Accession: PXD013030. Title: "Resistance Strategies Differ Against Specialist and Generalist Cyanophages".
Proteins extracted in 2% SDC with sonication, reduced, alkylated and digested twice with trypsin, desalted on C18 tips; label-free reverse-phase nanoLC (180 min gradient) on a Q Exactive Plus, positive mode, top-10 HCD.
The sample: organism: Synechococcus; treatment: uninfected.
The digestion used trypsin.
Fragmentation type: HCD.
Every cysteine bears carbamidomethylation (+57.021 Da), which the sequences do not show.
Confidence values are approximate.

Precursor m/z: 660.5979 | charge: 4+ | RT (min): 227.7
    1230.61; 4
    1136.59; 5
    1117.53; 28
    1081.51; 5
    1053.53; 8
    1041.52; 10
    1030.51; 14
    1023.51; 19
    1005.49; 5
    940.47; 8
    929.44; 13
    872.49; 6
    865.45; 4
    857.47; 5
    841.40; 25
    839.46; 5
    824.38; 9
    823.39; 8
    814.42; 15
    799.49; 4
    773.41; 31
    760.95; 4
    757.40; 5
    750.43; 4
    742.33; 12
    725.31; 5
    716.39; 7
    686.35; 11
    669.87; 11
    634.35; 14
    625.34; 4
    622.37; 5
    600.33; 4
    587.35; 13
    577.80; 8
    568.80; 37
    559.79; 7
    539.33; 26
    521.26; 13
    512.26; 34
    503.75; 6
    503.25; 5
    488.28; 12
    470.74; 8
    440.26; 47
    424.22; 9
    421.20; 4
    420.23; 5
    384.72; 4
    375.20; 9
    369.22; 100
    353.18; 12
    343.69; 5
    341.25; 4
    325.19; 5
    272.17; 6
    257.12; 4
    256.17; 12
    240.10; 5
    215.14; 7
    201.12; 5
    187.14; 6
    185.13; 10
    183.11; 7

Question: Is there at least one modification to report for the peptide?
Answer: Yes. To report: oxidation on M21.

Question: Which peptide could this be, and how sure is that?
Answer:
1. QQLAEDGVVTILAAISTDGAM(+15.99)VAPPR | secure, 99%

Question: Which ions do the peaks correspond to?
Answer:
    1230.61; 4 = y12
    1136.59; 5 = b11-H2O
    1117.53; 28 = y11
    1081.51; 5 = unassigned
    1053.53; 8 = y11-CH4SO
    1041.52; 10 = b10
    1030.51; 14 = unassigned
    1023.51; 19 = b10-H2O
    1005.49; 5 = unassigned
    940.47; 8 = b9
    929.44; 13 = y9
    872.49; 6 = unassigned
    865.45; 4 = y9-CH4SO
    857.47; 5 = unassigned
    841.40; 25 = b8
    839.46; 5 = unassigned
    824.38; 9 = b8-NH3
    823.39; 8 = b8-H2O
    814.42; 15 = y8
    799.49; 4 = unassigned
    773.41; 31 = unassigned
    760.95; 4 = unassigned
    757.40; 5 = y7
    750.43; 4 = y8-CH4SO
    742.33; 12 = b7
    725.31; 5 = b7-NH3
    716.39; 7 = unassigned
    686.35; 11 = unassigned
    669.87; 11 = unassigned
    634.35; 14 = unassigned
    625.34; 4 = unassigned
    622.37; 5 = y6-CH4SO
    600.33; 4 = unassigned
    587.35; 13 = unassigned
    577.80; 8 = unassigned
    568.80; 37 = unassigned
    559.79; 7 = unassigned
    539.33; 26 = y5
    521.26; 13 = unassigned
    512.26; 34 = unassigned
    503.75; 6 = unassigned
    503.25; 5 = unassigned
    488.28; 12 = unassigned
    470.74; 8 = unassigned
    440.26; 47 = y4
    424.22; 9 = b4-NH3
    421.20; 4 = unassigned
    420.23; 5 = unassigned
    384.72; 4 = unassigned
    375.20; 9 = unassigned
    369.22; 100 = y3
    353.18; 12 = b3-NH3
    343.69; 5 = y6²⁺
    341.25; 4 = unassigned
    325.19; 5 = unassigned
    272.17; 6 = y2
    257.12; 4 = b2
    256.17; 12 = internal GVV
    240.10; 5 = b2-NH3
    215.14; 7 = internal TI
    201.12; 5 = internal VT
    187.14; 6 = internal TI-CO
    185.13; 10 = internal LA
    183.11; 7 = internal VT-H2O